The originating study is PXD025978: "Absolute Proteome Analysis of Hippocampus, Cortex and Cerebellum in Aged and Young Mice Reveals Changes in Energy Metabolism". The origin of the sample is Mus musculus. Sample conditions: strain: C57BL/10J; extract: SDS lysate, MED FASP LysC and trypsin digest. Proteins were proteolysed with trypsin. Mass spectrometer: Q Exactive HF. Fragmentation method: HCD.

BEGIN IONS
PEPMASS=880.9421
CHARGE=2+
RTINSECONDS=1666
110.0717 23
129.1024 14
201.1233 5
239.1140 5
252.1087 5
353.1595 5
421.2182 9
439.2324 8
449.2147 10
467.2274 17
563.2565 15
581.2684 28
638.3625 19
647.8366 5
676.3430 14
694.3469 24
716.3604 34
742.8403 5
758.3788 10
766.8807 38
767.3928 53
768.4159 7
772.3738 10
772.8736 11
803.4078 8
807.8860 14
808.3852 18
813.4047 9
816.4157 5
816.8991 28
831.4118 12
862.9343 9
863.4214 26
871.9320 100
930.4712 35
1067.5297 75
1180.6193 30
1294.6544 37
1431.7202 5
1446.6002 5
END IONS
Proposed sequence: EVTHNIHYETYRAK, 99%
Mods: none
Elemental formula: C78H117N23O24
Theoretical neutral mass: 1759.8642 Da
Mass error: +3.1 ppm
Explained intensity: 89%
Backbone bonds with an ion: 11 of 13
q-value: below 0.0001
Protein: Neuronal-specific septin-3 (Septin3, Q9Z1S5)
Position in protein: 314-327
Explained peaks: precursor-18^2+ = 871.9320; y8 = 1067.5297; y6 = 767.3928; y12^2+ = 766.8807; y10 = 1294.6544; y7 = 930.4712; y11^2+ = 716.3604; y9 = 1180.6193; b5 = 581.2684; b6 = 694.3469; H immonium = 110.0717; y5 = 638.3625; b13^2+ iso1 = 808.3852; b4 = 467.2274; b5-18 = 563.2565; b13^2+ = 807.8860; y1-18 = 129.1024; b6-18 = 676.3430; b7 = 831.4118; b12^2+ iso1 = 772.8736; b4-18 = 449.2147; y12-17^2+ = 758.3788; b12^2+ = 772.3738; b7-18 = 813.4047; internal TYR = 421.2182; a4 = 439.2324; internal HN = 252.1087; internal TH = 239.1140; y11 = 1431.7202; y10^2+ = 647.8366; y13^2+ = 816.4157; a2 = 201.1233; internal THN = 353.1595